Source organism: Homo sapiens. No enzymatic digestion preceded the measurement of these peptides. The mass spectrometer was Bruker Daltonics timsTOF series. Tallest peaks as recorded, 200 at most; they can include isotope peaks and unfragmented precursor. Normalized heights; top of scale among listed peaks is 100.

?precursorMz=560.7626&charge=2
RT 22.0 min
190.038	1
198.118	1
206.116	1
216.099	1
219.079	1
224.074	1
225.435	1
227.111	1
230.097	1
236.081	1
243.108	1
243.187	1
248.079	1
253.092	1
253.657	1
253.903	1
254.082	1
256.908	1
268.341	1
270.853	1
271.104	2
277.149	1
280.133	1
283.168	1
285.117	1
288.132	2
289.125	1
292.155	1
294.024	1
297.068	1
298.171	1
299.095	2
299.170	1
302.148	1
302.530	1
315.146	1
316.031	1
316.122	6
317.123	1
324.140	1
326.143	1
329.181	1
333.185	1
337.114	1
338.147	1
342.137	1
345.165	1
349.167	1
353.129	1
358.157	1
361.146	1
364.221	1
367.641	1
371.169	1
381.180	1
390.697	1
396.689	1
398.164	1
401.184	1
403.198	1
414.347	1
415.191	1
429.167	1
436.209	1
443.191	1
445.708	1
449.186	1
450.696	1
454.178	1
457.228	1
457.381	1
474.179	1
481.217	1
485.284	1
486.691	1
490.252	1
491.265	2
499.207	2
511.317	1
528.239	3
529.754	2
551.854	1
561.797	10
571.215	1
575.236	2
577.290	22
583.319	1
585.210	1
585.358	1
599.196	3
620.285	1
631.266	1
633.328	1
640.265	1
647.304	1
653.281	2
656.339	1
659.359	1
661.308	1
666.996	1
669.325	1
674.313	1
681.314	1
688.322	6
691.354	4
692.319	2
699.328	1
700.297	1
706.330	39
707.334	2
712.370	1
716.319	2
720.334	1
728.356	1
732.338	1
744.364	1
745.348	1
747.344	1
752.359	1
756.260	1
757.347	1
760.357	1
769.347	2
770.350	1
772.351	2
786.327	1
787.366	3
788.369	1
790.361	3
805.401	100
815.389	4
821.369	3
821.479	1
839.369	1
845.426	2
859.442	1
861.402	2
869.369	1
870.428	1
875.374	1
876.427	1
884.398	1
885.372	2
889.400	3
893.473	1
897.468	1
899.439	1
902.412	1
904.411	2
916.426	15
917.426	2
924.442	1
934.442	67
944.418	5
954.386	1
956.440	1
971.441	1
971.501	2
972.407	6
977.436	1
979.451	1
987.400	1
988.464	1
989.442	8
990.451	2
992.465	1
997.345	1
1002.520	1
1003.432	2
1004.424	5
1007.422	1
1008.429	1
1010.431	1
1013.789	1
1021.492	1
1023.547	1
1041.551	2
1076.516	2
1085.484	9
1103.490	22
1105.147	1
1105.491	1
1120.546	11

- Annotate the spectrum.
  490.252 is y4 | 577.290 is y5 | 706.330 is y6 | 805.401 is y7 | 403.198 is y7 2+ | 934.442 is y8 | 316.122 is b2 | 415.191 is b3 | 631.266 is b5 | 787.366 is b6 | 688.322 is y6-H2O | 916.426 is y8-H2O | 769.347 is b6-H2O | 884.398 is b7-H2O | 885.372 is b7-NH3 | 443.191 is b7-NH3 2+ | 972.407 is b8-NH3 | 288.132 is a2 | 358.157 is int(EVE) | 317.123 is b2 isotope | 707.334 is y6 isotope | 770.350 is b6-H2O isotope | 788.369 is b6 isotope | 917.426 is y8-H2O isotope

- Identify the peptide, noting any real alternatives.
  WEVESRDSL
Est. probability: 0.99

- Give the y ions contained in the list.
  y4, y5, y6, y7 and y8.

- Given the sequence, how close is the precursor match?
  Calculated m/z: 560.7671; error: -8.0 ppm.

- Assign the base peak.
  m/z 805.401 corresponds to y7, i.e. the last 7 residues (VESRDSL), charge 1+.